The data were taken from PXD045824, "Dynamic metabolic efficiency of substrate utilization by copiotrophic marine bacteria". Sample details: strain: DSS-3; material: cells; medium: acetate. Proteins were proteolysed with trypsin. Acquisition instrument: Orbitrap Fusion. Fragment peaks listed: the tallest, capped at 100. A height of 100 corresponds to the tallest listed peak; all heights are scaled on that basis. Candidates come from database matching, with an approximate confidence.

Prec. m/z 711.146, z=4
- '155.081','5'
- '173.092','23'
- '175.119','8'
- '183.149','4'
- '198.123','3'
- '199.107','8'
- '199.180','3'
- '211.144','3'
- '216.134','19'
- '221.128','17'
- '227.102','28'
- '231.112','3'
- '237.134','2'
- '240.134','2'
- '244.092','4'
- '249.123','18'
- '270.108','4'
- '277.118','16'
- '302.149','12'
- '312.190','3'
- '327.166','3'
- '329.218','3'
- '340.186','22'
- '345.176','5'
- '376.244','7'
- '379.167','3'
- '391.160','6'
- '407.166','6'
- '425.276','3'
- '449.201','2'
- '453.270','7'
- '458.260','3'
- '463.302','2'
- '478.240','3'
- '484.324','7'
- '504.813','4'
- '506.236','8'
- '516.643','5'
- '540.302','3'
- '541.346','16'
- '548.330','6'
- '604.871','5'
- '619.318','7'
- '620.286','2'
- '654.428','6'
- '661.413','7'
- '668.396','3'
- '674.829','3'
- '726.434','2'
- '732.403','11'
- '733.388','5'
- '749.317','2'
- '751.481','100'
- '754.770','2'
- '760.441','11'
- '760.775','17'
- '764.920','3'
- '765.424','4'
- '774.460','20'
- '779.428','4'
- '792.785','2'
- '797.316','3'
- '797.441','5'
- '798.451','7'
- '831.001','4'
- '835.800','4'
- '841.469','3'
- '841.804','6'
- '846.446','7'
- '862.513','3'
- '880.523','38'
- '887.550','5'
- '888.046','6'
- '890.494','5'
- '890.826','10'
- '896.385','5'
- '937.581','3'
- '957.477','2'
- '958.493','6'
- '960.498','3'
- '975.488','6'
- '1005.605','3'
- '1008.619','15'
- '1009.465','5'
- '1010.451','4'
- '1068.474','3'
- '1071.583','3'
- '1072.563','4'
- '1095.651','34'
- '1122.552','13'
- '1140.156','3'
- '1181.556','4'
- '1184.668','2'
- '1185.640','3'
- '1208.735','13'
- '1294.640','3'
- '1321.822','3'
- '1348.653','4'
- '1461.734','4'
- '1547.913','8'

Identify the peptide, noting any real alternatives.
ATFENPGDHVLLPEIISKEPLGPLVR
ID confidence: high

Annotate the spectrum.
175.12 [y1], 484.32 [y4], 541.35 [y5], 654.43 [y6], 751.48 [y7], 376.24 [y7²⁺], 880.52 [y8], 1008.62 [y9], 504.81 [y9²⁺], 1095.65 [y10], 548.33 [y10²⁺], 1208.74 [y11], 604.87 [y11²⁺], 1321.82 [y12], 661.41 [y12²⁺], 1547.91 [y14], 774.46 [y14²⁺], 516.64 [y14³⁺], 831.00 [y15²⁺], 887.55 [y16²⁺], 1005.61 [y18²⁺], 1140.16 [y21²⁺], 760.44 [y21³⁺], 798.45 [y22³⁺], 841.47 [y23³⁺], 890.49 [y24³⁺], 173.09 [b2], 449.20 [b4], 1068.47 [b10], 1181.56 [b11], 1294.64 [b12], 862.51 [y8-H2O], 155.08 [b2-H2O], 302.15 [b3-H2O], 183.15 [int(LP-CO)], 198.12 [int(SK-H2O)], 199.11 [int(PE-CO)], 211.14 [int(LP)], 216.13 [int(SK)], 221.13 [int(TF-CO)], 227.10 [int(PE)], 231.11 [int(TF-H2O)], 237.13 [int(HV)], 244.09 [int(EN)], 249.12 [int(TF)], 270.11 [int(PGD)], 277.12 [int(FE)], 327.17 [int(SKE-H2O)], 329.22 [int(ISK)], 340.19 [int(LPE)], 345.18 [int(SKE)], 391.16 [int(FEN)], 407.17 [int(PGDH)], 453.27 [int(LLPE)], 458.26 [int(ISKE)], 463.30 [int(HVLL)], 506.24 [int(PGDHV)], 540.30 [int(PEIIS)], 619.32 [int(PGDHVL)], 668.40 [int(PEIISK)], 760.78 [y21³⁺ iso1], 841.80 [y23³⁺ iso1], 888.05 [y16²⁺ iso1], 890.83 [y24³⁺ iso1]

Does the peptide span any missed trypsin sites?
No cut occurred after K18, so the count is 1.

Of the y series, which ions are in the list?
y1, y4, y5, y6, y7, y8, y9, y10, y11, y12, y14, y15, y16, y18, y21, y22, y23 and y24.

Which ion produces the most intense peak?
That's y7 at m/z 751.481, in other words the last 7 residues (PLGPLVR), charge 1+.

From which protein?
Glutamate/glutamine/aspartate/asparagine ABC transporter, periplasmic substrate-binding protein (SPO0519, Q5LW24, Ruegeria pomeroyi), residues 246 to 271.